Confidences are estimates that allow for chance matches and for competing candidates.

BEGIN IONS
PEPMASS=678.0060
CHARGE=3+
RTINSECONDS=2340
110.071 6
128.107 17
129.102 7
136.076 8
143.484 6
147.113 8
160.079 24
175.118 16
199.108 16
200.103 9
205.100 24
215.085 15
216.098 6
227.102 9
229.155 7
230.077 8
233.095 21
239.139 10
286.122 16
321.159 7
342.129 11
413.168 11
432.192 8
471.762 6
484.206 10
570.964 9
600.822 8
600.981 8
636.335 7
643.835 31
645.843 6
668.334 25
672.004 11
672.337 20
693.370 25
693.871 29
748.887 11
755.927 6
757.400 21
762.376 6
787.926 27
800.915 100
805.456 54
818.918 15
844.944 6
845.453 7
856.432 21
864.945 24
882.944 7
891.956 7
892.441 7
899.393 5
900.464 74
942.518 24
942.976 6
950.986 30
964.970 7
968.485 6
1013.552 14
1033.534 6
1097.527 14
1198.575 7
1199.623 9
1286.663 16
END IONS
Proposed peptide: MTAQSQVSWAHPEYIKR
ID confidence: 0.99
Calculated mass: 2030.9996 Da
Explained intensity: 68%
Bond coverage: 12 of 16
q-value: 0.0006
Source protein: Zinc finger protein sdc-3 (sdc-3, P34706)
Protein positions: 1964-1980
Neutral mass: 2030.996 Da
Order not fixed by the main ion series: P12-K16
Annotated peaks: 175.118 y1; 805.456 y6; 942.518 y7; 471.762 y7^2+; 1013.552 y8; 1199.623 y9; 1286.663 y10; 643.835 y10^2+; 693.370 y11^2+; 757.400 y12^2+; 800.915 y13^2+; 864.945 y14^2+; 900.464 y15^2+; 950.986 y16^2+; 233.095 b2; 432.192 b4; 748.887 y12-NH3^2+; 856.432 y14-NH3^2+; 891.956 y15-NH3^2+; 215.085 b2-H2O; 286.122 b3-H2O; 205.100 a2; 672.004 precursor-H2O^3+; 672.337 precursor-NH3^3+; 199.108 PE-CO internal; 200.103 AQ internal; 216.098 QS internal; 227.102 PE internal; 110.071 imm H; 136.076 imm Y; 693.871 y11^2+ M+1

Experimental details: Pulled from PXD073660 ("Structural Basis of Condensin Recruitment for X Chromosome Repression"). This one is from Caenorhabditis elegans. Sample details: treatment: BS3 cross-linking; dose: 0.5 mM BS3; extract: in-gel trypsin digest of cross-linked bands. Enzyme used for proteolysis: trypsin. MS/MS acquired on Orbitrap Ascend.